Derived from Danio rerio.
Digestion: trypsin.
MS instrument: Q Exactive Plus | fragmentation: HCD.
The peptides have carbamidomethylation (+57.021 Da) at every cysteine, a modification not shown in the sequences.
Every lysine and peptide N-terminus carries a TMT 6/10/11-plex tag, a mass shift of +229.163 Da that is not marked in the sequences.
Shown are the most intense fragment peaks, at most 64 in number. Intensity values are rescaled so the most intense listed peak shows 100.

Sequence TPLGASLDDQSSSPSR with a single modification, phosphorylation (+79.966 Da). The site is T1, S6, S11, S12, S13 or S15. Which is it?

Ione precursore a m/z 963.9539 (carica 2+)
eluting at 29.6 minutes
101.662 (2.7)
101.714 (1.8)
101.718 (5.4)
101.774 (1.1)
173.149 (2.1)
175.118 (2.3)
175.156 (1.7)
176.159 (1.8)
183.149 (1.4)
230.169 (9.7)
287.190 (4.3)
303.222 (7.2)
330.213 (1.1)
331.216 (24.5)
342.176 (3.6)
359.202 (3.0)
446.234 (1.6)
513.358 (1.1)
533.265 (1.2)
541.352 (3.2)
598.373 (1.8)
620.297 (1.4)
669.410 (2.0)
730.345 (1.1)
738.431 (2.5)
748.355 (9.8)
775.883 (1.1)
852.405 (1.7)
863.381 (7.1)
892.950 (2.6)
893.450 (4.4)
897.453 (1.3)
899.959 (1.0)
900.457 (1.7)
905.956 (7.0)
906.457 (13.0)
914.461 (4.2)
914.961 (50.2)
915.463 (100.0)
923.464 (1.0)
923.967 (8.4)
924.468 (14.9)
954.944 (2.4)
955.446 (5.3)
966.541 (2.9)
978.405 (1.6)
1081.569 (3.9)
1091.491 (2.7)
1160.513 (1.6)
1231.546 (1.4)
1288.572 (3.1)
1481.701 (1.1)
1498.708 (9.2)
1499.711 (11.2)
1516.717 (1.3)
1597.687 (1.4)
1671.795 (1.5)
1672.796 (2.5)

Site assignment: S6 (TPLGAS(ph)LDDQSSSPSR). b1 at 331.216, b3 at 541.352 and b5 at 669.410: consistent with S6, not with T1. For y7 at 748.355, y8 at 863.381 and y10 at 1091.491, S6 gives a match and placement on S11 gives none. When tested against y7 at 748.355, y8 at 863.381 and y10 at 1091.491, the placement at S6 holds and the placement at S12 does not.

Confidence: secure
Fragment matches: 915.463 prec-H3PO4²⁺+i, 914.961 prec-H3PO4²⁺, 331.216 b1, 1499.711 y15-H3PO4+i, 748.355 y7, 230.169 intact tag, 1498.708 y15-H3PO4, 303.222 a1, 863.381 y8, 955.446 prec-H2O²⁺+i, 1081.569 b9-H3PO4, 342.176 y3-NH3, 541.352 b3, 1288.572 y13-H3PO4, 359.202 y3, 966.541 b8-H3PO4, 1091.491 y10, 738.431 b6-H3PO4, 954.944 prec-H2O²⁺, 175.118 y1, 669.410 b5, 598.373 b4, 1160.513 y11-H3PO4, 978.405 y9, 446.234 y4, 620.297 y6, 1231.546 y12-H3PO4, 533.265 y5, 513.358 a3, 730.345 y7-H2O